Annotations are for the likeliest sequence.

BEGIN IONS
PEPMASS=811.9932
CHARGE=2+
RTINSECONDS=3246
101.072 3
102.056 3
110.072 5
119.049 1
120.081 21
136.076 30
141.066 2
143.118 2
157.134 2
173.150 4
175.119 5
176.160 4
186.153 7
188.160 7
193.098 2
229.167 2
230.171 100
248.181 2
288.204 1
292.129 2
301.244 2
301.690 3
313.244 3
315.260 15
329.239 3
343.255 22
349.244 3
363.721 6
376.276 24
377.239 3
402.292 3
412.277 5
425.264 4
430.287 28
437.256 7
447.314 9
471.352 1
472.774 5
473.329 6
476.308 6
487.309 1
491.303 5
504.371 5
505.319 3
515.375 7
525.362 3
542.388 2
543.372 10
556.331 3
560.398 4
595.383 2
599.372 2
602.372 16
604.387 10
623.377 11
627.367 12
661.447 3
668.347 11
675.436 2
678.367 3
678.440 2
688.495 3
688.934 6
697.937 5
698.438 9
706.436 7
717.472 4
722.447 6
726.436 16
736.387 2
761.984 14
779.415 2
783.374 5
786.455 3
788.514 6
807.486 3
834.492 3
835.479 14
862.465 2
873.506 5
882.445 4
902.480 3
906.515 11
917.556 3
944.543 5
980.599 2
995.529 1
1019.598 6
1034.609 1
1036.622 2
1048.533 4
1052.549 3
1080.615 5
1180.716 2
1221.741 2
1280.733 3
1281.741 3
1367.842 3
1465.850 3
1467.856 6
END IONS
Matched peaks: {"376.276": "y1 +K(+229.16)", "604.387": "y2 +K(+100.02)", "717.472": "y3 +L", "788.514": "y4 +A", "917.556": "y5 +E", "1080.615": "y6 +Y", "1280.733": "y8 +SI", "343.255": "b1 +(+229.16)-L", "430.287": "b2 +S", "543.372": "b3 +I", "706.436": "b4 +Y", "835.479": "b5 +E", "906.515": "b6 +A", "1019.598": "b7 +L", "412.277": "b2-H2O", "525.362": "b3-H2O", "315.260": "a1", "402.292": "a2", "515.375": "a3", "678.440": "a4", "807.486": "a5", "102.056": "immonium E", "136.076": "immonium Y", "230.171": "intact tag", "1281.741": "y8 isotope"}
Proposed sequence: (+229.16)-LSIYEALK(+100.02)K(+229.16)
Confidence: 0.90
Mods: a TMT 6/10/11-plex tag on the N-terminus, succinylation on K8 and a TMT 6/10/11-plex tag on K9 | Chemical formula: C70[13C]8H129N13[15N]2O21 | Theoretical neutral mass: 1621.9697 Da | Cleavages seen: 8 of 8 | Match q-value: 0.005 | Organism: Mus musculus

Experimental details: organism=Mus musculus. Experimental condition: strain: C57BL/6 background; material: tibialis anterior muscle; health: mixed: healthy and Duchenne muscular dystrophy models; time: 16 weeks of age; multiplexed genotypes: wild type, mdx, mdx52 (3 mice each); fraction: IEF fraction 57. Protein digestion was performed with trypsin. The spectra come from Q Exactive, and fragmentation was by HCD.